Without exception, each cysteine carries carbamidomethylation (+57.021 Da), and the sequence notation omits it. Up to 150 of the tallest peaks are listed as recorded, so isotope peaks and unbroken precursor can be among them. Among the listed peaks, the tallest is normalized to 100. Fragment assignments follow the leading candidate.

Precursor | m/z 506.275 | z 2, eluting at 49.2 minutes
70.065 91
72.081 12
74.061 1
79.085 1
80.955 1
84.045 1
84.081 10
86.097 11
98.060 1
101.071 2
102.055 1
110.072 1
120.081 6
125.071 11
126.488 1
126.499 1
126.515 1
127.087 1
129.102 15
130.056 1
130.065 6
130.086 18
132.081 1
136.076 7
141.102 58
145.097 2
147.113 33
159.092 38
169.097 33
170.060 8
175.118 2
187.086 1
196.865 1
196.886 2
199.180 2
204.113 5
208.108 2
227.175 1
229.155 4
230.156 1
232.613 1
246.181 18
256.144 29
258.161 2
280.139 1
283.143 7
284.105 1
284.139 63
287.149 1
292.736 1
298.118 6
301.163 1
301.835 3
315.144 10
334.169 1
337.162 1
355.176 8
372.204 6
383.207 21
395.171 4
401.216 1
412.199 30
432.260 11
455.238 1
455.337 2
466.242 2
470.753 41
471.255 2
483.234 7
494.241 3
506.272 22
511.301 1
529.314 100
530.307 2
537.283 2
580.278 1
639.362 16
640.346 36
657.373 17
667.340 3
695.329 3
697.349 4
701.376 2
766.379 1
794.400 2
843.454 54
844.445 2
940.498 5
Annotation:
529.314	y4
70.065	imm. P
284.139	PW internal
141.102	a2
843.454	y6
470.753	y7^2
159.092	imm. W
640.346	y5-NH3
169.097	b2
147.113	y1
412.199	PWQ internal
256.144	PW-CO internal
506.272	prec^2
383.207	PWV internal
246.181	y2
130.086	y1-NH3
657.373	y5
129.102	y1-H2O
72.081	imm. V
432.260	y3
84.081	imm. K-NH3
315.144	WQ internal
355.176	b3
483.234	b4
940.498	y7
229.155	y2-NH3
695.329	PWQPW internal
101.071	imm. Q
794.400	PWQPWV internal
471.255	y7^2+i
230.156	y2-NH3+i
455.238	a4
287.149	WQ-CO internal
511.301	y4-H2O
337.162	b3-H2O
84.045	imm. Q-NH3
What it could be: {"APWQPWVK": 0.99}
PTMs: none
Elemental formula: C51H70N12O10
Calculated monoisotopic mass: 1010.5338 Da
Cleavages seen: 7 of 7
Organism: Sordaria macrospora
Neutral mass: 1010.535 Da
Cleavage: one end was not made by the enzyme
Order not shown by the fragments: none

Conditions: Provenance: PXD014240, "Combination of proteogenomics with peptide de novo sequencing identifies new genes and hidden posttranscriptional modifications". Organism: Sordaria macrospora. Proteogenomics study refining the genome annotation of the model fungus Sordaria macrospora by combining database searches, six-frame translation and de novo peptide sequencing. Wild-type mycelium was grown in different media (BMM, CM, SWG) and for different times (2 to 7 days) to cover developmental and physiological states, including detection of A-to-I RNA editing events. Sample details: strain: R19027 (wild type); genotype: wild type; genome: PRJNA391581; material: mycelium; time: 7 days; medium: BMM liquid medium; method: trypsin digestion, pH 8. The digest was prepared with trypsin.